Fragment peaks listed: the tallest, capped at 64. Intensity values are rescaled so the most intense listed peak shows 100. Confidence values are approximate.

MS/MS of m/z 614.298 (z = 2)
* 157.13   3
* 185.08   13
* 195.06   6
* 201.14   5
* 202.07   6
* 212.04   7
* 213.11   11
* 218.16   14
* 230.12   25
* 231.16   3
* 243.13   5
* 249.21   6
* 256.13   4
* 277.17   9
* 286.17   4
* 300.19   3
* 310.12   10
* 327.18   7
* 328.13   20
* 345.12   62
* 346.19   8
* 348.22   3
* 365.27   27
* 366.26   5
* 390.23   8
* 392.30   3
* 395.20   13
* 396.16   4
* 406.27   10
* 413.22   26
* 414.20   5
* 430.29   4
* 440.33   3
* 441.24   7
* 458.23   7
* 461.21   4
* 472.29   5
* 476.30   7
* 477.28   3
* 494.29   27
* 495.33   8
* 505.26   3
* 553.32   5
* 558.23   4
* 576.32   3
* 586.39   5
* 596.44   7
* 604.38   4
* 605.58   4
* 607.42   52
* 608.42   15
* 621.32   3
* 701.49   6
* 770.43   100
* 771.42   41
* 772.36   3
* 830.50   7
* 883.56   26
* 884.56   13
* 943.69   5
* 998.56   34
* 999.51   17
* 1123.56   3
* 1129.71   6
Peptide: DNDLYLEFAK, 0.99
Modified residues: none
Bond coverage: 7 of 9
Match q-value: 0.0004
Explained peaks: y6 = 770.43, b3 = 345.12, y5 = 607.42, y6 isotope = 771.42, y8 = 998.56, y4 = 494.29, y3 = 365.27, y7 = 883.56, b2 = 230.12, b3-NH3 = 328.13, y8 isotope = 999.51, y5 isotope = 608.42, y2 = 218.16, y7 isotope = 884.56, b2-NH3 = 213.11, y4 isotope = 495.33, b4 = 458.23, b3-H2O = 327.18, b2-H2O = 212.04, y4-H2O = 476.30, b4-NH3 = 441.24, a2 = 202.07, y2-NH3 = 201.14, y3 isotope = 366.26, a4 = 430.29, b5 = 621.32, b4-H2O = 440.33, y3-NH3 = 348.22

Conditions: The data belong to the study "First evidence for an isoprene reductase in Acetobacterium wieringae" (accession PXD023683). Conditions of this sample: organism: enrichment culture (Acetobacterium wieringae and Comamonas sp.); material: cells; medium: H2/bicarbonate minimal medium; treatment: no isoprene; time: 10 days. The protease here was trypsin. The spectra come from Orbitrap Fusion Lumos, and fragmentation was by HCD. MS2 resolution: low (0.5 m/z tolerance).